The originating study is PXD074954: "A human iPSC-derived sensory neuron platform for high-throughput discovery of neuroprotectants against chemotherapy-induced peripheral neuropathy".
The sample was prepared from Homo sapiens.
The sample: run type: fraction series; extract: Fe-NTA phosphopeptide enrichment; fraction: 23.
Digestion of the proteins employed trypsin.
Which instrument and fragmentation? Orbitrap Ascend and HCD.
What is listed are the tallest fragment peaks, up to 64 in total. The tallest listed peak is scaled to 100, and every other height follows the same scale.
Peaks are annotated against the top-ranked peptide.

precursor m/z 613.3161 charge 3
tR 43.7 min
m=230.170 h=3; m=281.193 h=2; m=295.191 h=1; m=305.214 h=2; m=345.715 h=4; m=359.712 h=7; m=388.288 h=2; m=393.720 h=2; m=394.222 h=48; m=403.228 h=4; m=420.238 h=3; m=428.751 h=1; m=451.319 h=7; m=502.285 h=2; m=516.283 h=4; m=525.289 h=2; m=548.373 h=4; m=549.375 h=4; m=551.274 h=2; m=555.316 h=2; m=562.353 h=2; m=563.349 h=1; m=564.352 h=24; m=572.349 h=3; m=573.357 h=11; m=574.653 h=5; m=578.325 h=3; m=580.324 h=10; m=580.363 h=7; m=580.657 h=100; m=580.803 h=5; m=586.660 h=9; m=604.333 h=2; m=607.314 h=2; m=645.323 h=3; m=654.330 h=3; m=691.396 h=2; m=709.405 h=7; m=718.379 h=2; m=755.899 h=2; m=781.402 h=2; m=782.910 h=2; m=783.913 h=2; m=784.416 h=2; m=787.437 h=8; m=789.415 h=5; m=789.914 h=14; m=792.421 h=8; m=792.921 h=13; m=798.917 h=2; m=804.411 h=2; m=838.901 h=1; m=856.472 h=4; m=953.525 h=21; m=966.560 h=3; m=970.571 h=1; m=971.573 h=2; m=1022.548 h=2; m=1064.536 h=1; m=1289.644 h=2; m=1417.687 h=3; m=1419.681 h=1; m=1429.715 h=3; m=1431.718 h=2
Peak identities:
- 451.319: y1
- 580.363: y2
- 709.405: y3
- 856.472: y4
- 953.525: y5
- 295.191: b3²⁺
- 359.712: b4²⁺
- 562.353: y2-H2O
- 691.396: y3-H2O
- 1022.548: y6-H3PO4
- 572.349: b3-NH3
- 787.437: b5-H3PO4
- 394.222: b5-H3PO4²⁺
- 516.283: b7-H3PO4²⁺
- 580.803: b8-H3PO4²⁺
- 1289.644: b9-H3PO4
- 645.323: b9-H3PO4²⁺
- 580.657: prec-H3PO4³⁺
- 607.314: prec-H2O³⁺
- 305.214: cleaved tag
Proposed peptide: [TMTpro]-RGAES[Phospho]PFEEK[TMTpro] (confidence 0.99)
Modifications: a TMTpro tag on the N-terminus, phosphorylation on S5 and a TMTpro tag on K10; Elemental formula: C65[13C]14H127N16[15N]4O27P; Calculated mass: 1836.9268 Da; Explained intensity: 57%; Backbone bonds with an ion: 7 of 9; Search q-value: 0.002; Protein match: Microtubule-associated protein 1B (MAP1B, P46821); Residues: 1423-1432; Observed mass: 1836.926 Da; Termini: one end was not made by the enzyme; Residues the ladder does not order: R1-A3